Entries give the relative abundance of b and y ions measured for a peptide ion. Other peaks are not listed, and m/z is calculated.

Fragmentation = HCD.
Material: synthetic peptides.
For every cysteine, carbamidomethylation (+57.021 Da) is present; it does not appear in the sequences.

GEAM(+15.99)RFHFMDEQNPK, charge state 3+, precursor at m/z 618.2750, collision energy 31
147.113|15 y1
187.071|44 b2
244.166|100 y2
258.108|13 b3
358.208|23 y3
423.190|77 b7^2+
486.267|13 y4
496.724|46 b8^2+
504.726|5 y8^2+
561.245|8 b5
562.244|21 b9^2+
573.256|13 y9^2+
615.310|36 y5
619.758|36 b10^2+
646.790|3 y10^2+
684.279|28 b11^2+
708.313|18 b6
724.841|10 y11^2+
730.337|82 y6
748.308|31 b12^2+
798.358|8 y12^2+
805.330|28 b13^2+
833.877|33 y13^2+
845.372|41 b7
861.377|85 y7
992.441|8 b8
1008.445|49 y8

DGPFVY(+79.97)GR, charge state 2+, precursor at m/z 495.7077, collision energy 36
173.056|3 b2
175.119|14 y1
232.140|7 y2
270.108|11 b3
361.157|2 y5^2+
409.683|18 y6^2+
417.177|2 b4
475.170|65 y3
574.238|100 y4
721.307|100 y5
818.360|10 y6

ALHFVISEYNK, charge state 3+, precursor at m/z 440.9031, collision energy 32
147.113|18 y1
185.128|2 b2
261.156|46 y2
320.650|2 y5^2+
322.187|68 b3
424.219|57 y3
469.256|83 b4
553.262|20 y4
568.324|88 b5
568.790|1 y9^2+
640.294|100 y5
681.408|6 b6
753.378|8 y6

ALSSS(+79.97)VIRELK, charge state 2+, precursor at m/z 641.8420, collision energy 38
147.113|55 y1
185.128|100 b2
260.197|38 y2
272.160|28 b3
359.193|14 b4
389.239|11 y3
545.341|35 y4
549.781|6 y9^2+
658.425|44 y5
757.493|43 y6

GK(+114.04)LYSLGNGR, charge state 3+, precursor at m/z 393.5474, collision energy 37
175.119|24 y1
232.140|9 y2
300.167|10 b2
346.183|12 y3
403.205|100 y4
413.251|12 b3
516.289|21 y5
561.307|6 y9^2+
576.314|2 b4
603.321|34 y6
663.346|2 b5
766.384|4 y7

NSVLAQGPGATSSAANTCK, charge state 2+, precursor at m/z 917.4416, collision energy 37
147.113|10 y1
202.082|44 b2
301.151|100 b3
307.143|26 y2
408.191|20 y3
414.235|15 b4
485.272|5 b5
522.234|29 y4
593.271|26 y5
611.280|6 y13^2+
664.308|20 y6
751.340|19 y7
838.372|23 y8
939.420|23 y9
1010.457|8 y10
1067.479|10 y11
1164.531|39 y12
1221.553|41 y13
1349.611|4 y14
1420.649|11 y15

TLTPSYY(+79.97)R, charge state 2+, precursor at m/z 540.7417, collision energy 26
175.119|3 y1
215.139|51 b2
316.187|22 b3
334.626|2 y4^2+
383.152|49 y5^2+
418.149|2 y2
433.676|46 y6^2+
581.212|4 y3
668.244|14 y4
765.297|100 y5
866.344|40 y6

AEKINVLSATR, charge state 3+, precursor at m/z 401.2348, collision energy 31
175.119|11 y1
201.087|3 b2
276.167|7 y2
329.182|2 b3
347.204|12 y3
428.250|1 b8^2+
434.236|100 y4
442.266|6 b4
501.309|1 y9^2+
547.320|23 y5
556.309|15 b5
646.388|2 y6
655.377|17 b6
760.431|4 y7
873.515|2 y8